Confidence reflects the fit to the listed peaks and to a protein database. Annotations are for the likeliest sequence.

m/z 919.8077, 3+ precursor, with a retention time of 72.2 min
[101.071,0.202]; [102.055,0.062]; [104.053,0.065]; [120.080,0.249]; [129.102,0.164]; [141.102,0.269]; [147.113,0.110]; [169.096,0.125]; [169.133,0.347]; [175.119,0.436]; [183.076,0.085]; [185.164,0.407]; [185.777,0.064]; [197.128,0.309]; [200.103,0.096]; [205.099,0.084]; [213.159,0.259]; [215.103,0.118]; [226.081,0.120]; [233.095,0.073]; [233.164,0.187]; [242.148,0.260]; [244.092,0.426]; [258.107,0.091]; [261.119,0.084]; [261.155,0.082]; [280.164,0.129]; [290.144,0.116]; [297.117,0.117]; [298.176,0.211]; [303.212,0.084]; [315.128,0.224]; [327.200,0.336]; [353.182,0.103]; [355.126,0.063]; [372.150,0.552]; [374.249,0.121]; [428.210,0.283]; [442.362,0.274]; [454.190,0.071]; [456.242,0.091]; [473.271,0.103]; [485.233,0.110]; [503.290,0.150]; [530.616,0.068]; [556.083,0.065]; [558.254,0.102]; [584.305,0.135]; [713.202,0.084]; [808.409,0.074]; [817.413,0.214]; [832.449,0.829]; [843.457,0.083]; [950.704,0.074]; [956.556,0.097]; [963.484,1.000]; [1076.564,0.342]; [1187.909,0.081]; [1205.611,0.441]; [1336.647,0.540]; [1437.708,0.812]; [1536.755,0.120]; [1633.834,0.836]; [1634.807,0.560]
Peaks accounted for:
175.119	y1+ +R
303.212	y2+ +K
374.249	y3+ +A
503.290	y4+ +E
832.449	y7+ +SLE
963.484	y8+ +M
1076.564	y9+ +I
1205.611	y10+ +E
1336.647	y11+ +M
1437.708	y12+ +T
1536.755	y13+ +V
1633.834	y14+ +P
817.413	y14++
213.159	b2+ +IV
327.200	b3+ +N
456.242	b4+ +E
584.305	b5+ +Q
808.409	b7-NH3+
185.164	a2+
169.133	int PV-CO
197.128	int PV
200.103	int QA
205.099	int TM-CO
226.081	int NE-H2O
233.095	int TM
242.148	int QI
244.092	int NE
258.107	int EQ
280.164	int PVT-H2O
298.176	int PVT
315.128	int QAD
372.150	int NEQ
428.210	int IQAD
485.233	int NEQI
558.254	int PVTME
101.071	imm. Q
102.055	imm. E
104.053	imm. M
Peptide call: IVNEQIQADLPVTMEIMSLEEAKR (firm, 99%)
Error: -2.7 ppm
Share of listed intensity explained: 76%
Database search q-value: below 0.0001
From protein: Alanine--tRNA ligase (alaS, A0AA87NP49)
Order not fixed by the main ion series: I1-V2, I6-L10, S18-E20

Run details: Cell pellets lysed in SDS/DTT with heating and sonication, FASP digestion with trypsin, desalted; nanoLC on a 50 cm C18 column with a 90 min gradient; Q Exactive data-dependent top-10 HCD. Sample details: material: cell pellet. Protease: trypsin. Note that the instrument was Q Exactive.